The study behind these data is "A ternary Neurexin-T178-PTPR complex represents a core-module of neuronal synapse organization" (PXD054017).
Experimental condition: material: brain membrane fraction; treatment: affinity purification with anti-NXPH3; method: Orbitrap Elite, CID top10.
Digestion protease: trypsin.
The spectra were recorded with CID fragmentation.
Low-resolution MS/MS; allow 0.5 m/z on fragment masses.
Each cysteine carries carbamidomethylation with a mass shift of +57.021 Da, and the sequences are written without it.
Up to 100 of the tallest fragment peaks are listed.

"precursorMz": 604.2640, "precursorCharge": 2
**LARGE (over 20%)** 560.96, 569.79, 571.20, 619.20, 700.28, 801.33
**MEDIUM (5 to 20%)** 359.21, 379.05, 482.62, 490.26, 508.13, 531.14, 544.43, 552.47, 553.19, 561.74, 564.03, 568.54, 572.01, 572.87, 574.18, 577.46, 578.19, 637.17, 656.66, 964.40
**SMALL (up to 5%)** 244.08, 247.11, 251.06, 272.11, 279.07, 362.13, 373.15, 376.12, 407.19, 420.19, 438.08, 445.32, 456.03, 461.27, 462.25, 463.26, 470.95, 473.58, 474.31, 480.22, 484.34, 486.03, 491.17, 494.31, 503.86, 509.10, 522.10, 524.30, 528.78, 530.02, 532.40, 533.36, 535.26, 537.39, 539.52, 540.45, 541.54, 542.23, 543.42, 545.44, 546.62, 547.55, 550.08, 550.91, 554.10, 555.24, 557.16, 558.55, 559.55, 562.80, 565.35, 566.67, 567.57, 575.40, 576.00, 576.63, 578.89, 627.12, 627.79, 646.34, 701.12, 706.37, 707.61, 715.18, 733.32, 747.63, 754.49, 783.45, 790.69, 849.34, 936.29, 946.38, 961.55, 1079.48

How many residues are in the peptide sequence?
It has 11 residues.

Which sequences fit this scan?
GADYTEPDSPR - 0.99

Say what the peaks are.
272.11 [y2 +PR], 359.21 [y3 +S], 571.20 [y5 +PD], 700.28 [y6 +E], 801.33 [y7 +T], 964.40 [y8 +Y], 1079.48 [y9 +D], 244.08 [b3 +GAD], 407.19 [b4 +Y], 508.13 [b5 +T], 637.17 [b6 +E], 936.29 [b9 +PDS], 553.19 [y5-H2O], 531.14 [y9-H2O²⁺], 619.20 [b6-H2O], 379.05 [a4], 509.10 [b5 M+1], 554.10 [y5-H2O M+1], 572.01 [y5 M+1], 701.12 [y6 M+1]

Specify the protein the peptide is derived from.
Voltage-dependent P/Q-type calcium channel subunit alpha-1A (Cacna1a, P97445, Mus musculus), residues 2295 to 2305 (other genes whose proteins hold it: 1).

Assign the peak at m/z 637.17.
It is b6 at m/z 637.17: the first 6 residues (GADYTE), charge 1+.

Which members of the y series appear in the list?
y2, y3, y5, y6, y7, y8 and y9.

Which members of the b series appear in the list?
b3, b4, b5, b6 and b9.